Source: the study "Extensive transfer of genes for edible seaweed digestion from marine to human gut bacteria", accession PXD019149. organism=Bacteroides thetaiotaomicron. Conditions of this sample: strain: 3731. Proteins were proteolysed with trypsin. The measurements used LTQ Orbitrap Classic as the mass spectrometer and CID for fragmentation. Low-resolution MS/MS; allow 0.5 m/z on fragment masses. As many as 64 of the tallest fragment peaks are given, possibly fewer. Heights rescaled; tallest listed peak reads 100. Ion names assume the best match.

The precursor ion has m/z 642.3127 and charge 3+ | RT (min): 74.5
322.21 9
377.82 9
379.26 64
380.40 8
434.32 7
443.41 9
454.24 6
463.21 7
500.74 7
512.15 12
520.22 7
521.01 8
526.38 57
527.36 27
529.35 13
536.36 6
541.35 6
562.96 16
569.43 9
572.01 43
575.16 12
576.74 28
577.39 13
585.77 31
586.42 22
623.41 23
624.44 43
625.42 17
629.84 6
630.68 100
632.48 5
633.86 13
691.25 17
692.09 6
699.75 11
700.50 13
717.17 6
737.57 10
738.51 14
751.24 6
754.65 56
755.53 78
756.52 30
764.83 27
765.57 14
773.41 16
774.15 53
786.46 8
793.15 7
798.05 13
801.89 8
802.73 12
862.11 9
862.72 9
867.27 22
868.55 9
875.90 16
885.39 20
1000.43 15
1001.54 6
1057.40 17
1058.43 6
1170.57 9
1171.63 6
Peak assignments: [(755.53, "y6"), (379.26, "y3"), (526.38, "y4"), (774.15, "b14++"), (585.77, "b11++"), (756.52, "y6 M+1"), (576.74, "b11-H2O++"), (764.83, "b14-H2O++"), (527.36, "y4 M+1"), (885.39, "b8"), (1057.40, "b10"), (875.90, "b16++"), (1000.43, "b9"), (700.50, "b13++"), (529.35, "b10++"), (633.86, "b12-H2O++"), (802.73, "b15++"), (1170.57, "b11"), (443.41, "b8++"), (322.21, "y2"), (868.55, "y7"), (786.46, "b7"), (380.40, "y3 M+1"), (463.21, "y8++"), (520.22, "b10-H2O++"), (500.74, "b9++"), (434.32, "b8-H2O++"), (1001.54, "b9 M+1"), (1058.43, "b10 M+1"), (536.36, "b5"), (1171.63, "b11 M+1")]
Putative peptide: ADVLHYSVDGLNN(deam)FGFR
Assignment confidence: 55%
Also possible: ADVLHYSVDGLN(deam)NFGFR (35%); ADVLHYSVDGLNNFGFR isolated at M+1 (5%)
Measured neutral mass: 1923.916 Da